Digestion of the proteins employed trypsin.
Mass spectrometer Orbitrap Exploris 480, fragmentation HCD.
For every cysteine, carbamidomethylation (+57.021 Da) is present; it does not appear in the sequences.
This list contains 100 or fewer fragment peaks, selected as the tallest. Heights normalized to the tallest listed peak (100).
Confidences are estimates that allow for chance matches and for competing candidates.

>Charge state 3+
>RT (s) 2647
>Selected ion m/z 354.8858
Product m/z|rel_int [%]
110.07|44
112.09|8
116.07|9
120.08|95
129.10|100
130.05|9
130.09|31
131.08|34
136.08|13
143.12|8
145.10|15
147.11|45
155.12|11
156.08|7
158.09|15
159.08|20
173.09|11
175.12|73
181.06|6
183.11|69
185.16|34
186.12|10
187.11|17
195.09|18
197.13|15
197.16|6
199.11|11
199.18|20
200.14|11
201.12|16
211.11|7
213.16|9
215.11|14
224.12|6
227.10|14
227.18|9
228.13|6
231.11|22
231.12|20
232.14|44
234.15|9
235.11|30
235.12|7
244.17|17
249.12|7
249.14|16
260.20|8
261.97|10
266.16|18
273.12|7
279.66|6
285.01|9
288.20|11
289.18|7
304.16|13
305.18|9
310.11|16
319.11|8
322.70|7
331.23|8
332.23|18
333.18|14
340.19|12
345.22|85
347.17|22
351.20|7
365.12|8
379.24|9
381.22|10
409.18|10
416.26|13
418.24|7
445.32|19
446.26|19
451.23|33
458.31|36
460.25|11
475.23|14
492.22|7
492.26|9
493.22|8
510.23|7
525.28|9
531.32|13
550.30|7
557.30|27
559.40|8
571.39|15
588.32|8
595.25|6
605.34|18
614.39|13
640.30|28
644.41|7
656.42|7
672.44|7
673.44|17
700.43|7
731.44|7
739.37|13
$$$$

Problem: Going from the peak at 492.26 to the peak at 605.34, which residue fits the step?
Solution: The gap is 113.08, which matches leucine or isoleucine (L/I), residue mass 113.08.

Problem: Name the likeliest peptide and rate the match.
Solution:
#1 KHPELLIGR (confidence 0.99)

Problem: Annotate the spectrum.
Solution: 175.12 is y1, 232.14 is y2, 345.22 is y3, 458.31 is y4, 571.39 is y5, 700.43 is y6, 266.16 is b2, 492.26 is b4, 605.34 is b5, 416.26 is b7^2, 158.09 is y1-17, 215.11 is y2-17, 249.14 is b2-17, 475.23 is b4-17, 588.32 is b5-17, 351.20 is b6-17^2, 340.19 is int. PEL, 110.07 is immonium H, 112.09 is immonium R-17

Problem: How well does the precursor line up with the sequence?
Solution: Theoretical m/z 354.8855; mass error +0.9 ppm.

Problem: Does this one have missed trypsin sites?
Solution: The chain stayed uncut after K1, which makes 1.

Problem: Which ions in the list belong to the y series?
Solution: y1, y2, y3, y4, y5 and y6.

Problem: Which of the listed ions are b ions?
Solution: b2, b4, b5 and b7.